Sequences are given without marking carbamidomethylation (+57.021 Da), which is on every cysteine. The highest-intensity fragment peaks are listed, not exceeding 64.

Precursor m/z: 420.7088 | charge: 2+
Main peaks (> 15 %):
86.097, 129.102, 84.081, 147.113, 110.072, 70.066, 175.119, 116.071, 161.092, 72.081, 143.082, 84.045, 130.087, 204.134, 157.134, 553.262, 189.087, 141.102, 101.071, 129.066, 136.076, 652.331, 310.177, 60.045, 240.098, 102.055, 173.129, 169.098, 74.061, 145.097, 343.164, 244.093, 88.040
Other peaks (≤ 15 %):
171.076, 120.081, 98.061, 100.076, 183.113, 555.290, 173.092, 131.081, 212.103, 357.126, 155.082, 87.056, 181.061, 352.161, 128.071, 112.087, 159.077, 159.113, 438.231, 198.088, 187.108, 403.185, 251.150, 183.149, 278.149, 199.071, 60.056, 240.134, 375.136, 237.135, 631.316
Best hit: STVDQYK
Match probability: 0.99
Elemental formula: C36H57N9O14; Theoretical neutral mass: 839.4025 Da; Error: +0.7 ppm; Cleavages seen: 5 of 6; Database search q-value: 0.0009; Taxon: Caenorhabditis elegans
Interpreted peaks:
129.102	y1-H2O+
84.081	Imm-K-NH3
147.113	y1+
161.092	a2+
72.081	Imm-V
84.045	Imm-Q-NH3
130.087	y1-NH3+
553.262	y4+
189.087	b2+
101.071	Imm-Q
136.076	Imm-Y
652.331	y5+
310.177	y2+
60.045	a1+
74.061	Imm-T
343.164	internal VDQ
88.040	Imm-D
171.076	b2-H2O+
438.231	y3+
403.185	b4+

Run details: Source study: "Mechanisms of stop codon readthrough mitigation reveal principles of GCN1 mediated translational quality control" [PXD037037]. Organisms in this study: Caenorhabditis elegans and Homo sapiens. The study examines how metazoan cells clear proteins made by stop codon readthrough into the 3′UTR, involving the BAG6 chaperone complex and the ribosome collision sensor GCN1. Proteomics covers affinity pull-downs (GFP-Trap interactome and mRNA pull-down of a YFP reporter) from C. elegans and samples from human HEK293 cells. Proteins were proteolysed with trypsin. Acquisition: HCD on Q Exactive HF.